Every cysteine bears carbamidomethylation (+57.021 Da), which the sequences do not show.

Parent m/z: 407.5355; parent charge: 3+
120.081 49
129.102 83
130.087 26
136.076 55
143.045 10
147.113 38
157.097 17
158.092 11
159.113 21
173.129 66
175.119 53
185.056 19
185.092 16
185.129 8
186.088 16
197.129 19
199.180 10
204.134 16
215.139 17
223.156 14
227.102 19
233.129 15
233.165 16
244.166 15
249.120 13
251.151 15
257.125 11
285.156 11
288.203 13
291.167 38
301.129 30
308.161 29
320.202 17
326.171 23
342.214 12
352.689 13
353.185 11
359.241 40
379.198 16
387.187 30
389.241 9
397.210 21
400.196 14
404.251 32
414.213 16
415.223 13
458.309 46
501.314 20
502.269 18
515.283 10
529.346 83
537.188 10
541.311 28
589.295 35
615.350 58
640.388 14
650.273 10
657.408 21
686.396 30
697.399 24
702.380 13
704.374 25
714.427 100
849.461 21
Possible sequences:
1) DNTSVYHISGK	confident, 99%
Modifications: none
Monoisotopic mass: 1219.5833 Da
Precursor error: +1.1 ppm
Share of listed intensity explained: 22%
Bonds covered: 6 of 10
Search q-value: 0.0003
Protein match: Structural maintenance of chromosomes protein 4 (SMC4, Q9NTJ3)
Taxon: Homo sapiens
Neutral mass: 1219.585 Da
Order not fixed by the main ion series: D1-V5
Matched peaks: 129.102 is y1-H2O | 136.076 is immonium Y | 147.113 is y1 | 291.167 is y3 | 404.251 is y4 | 541.311 is y5 | 130.087 is y1-NH3 | 704.374 is y6 | 204.134 is y2 | 352.689 is y6²⁺

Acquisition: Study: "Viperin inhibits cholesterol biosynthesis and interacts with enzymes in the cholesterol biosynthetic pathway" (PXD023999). Derived from Homo sapiens. The study asks how the antiviral protein viperin affects cholesterol biosynthesis and which proteins it binds. FLAG-tagged viperin or empty vector was expressed in HEK293T cells, and anti-FLAG immunoprecipitates were analysed by label-free proteomics in triplicate to define the viperin interactome. Recorded for this sample: strain: HEK293T; material: cells; genotype: 3x-FLAG-viperin overexpression; treatment: anti-FLAG pull-down; extract: anti-FLAG immunoprecipitation. The proteins underwent trypsin digestion. The measurements used Orbitrap Fusion as the mass spectrometer and HCD for fragmentation.